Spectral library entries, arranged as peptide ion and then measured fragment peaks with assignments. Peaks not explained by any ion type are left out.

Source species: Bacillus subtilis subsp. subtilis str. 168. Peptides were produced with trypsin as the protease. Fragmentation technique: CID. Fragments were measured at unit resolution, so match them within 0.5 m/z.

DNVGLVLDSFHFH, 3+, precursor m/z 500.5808
212.0 , 3.8 "b2-H2O"
230.0 , 15.0 "b2"
329.1 , 10.9 "b3"
369.1 , 4.2 "b4-NH3"
395.2 , 2.4 "y6^2"
424.3 , 3.0 "y11^3"
451.7 , 14.4 "y7^2"
482.2 , 13.4 "b5-NH3"
483.2 , 5.5 "b5-NH3 M+1"
557.8 , 14.3 "y9^2"
586.3 , 100.0 "y10^2"
635.9 , 44.5 "y11^2"
674.4 , 2.0 "y5"
789.4 , 7.3 "y6"
Assignment confidence: almost certain, 99%

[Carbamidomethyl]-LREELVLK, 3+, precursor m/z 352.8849
129.1 , 9.2 "y1-H2O"
143.1 , 30.5 "a1"
147.1 , 15.1 "y1"
236.7 , 26.7 "y4^2"
260.2 , 47.0 "y2"
293.2 , 68.7 "b4^2"
346.9 , 49.0 "parent-H2O^3"
359.2 , 65.7 "y3"
360.3 , 8.2 "y3 M+1"
399.4 , 12.6 "b6^2"
443.9 , 100.0 "y7^2"
456.1 , 15.1 "b3 or b7^2"
472.3 , 56.2 "y4"
473.3 , 9.5 "y4 M+1"
585.3 , 52.0 "b4"
586.2 , 8.2 "b4 M+1"
601.4 , 7.1 "y5"
730.5 , 11.1 "y6"
731.5 , 5.4 "y6 M+1"
797.5 , 8.7 "b6"
798.4 , 4.7 "b6 M+1"
Assignment confidence: highly likely, 85%